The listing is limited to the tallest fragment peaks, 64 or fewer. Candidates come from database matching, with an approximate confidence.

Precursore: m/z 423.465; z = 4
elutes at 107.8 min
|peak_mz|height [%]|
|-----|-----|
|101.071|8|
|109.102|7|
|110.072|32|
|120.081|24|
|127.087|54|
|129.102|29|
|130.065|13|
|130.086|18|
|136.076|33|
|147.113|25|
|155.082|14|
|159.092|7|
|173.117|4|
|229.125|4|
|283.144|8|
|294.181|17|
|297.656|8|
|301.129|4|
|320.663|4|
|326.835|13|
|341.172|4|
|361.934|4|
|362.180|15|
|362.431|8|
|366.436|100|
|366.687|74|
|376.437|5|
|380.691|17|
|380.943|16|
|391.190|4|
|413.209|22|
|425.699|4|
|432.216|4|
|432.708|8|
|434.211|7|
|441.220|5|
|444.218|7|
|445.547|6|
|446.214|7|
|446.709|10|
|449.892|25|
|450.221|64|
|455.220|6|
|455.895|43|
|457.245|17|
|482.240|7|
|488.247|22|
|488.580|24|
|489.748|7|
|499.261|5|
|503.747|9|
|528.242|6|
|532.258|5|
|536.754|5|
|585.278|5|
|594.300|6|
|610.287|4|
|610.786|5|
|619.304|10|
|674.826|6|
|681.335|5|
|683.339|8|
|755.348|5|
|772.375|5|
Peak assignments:
ion	m/z
y1 +K	147.11
y2 +F	294.18
y3 +Y	457.25
y3 2+	229.13
y4 +H	594.30
y4 2+	297.66
y5 +S	681.34
y5 2+	341.17
y6 2+ +W	434.21
y9 2+ +VRD	619.30
y9 3+	413.21
y10 2+ +Q	683.34
y10 3+	455.90
y11 3+ +P	488.25
y11 4+	366.44
y12 4+ +G	380.69
y1-H2O	129.10
y1-NH3	130.09
y6-NH3 2+	425.70
y10-NH3 2+	674.83
b3-NH3 2+	155.08
int(QVRD)	499.26
immonium Q	101.07
immonium H	110.07
immonium F	120.08
immonium Y	136.08
immonium W	159.09
y11 4+ iso1	366.69
y12 4+ iso1	380.94
y11 3+ iso1	488.58
Candidate sequences: {"[Carbamyl]-KGPQVRDWSHYFK": "99%"}
Modifications: carbamylation on the N-terminus
Molecular formula: C78H111N23O20
Share of listed intensity explained: 64%
Taxon: Homo sapiens
Neutral mass: 1689.831 Da

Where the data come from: The sample was prepared from Homo sapiens. The sample: method: Q Exactive, LC-MS/MS. Digestion of the proteins employed trypsin. Tandem mass spectra were obtained by HCD.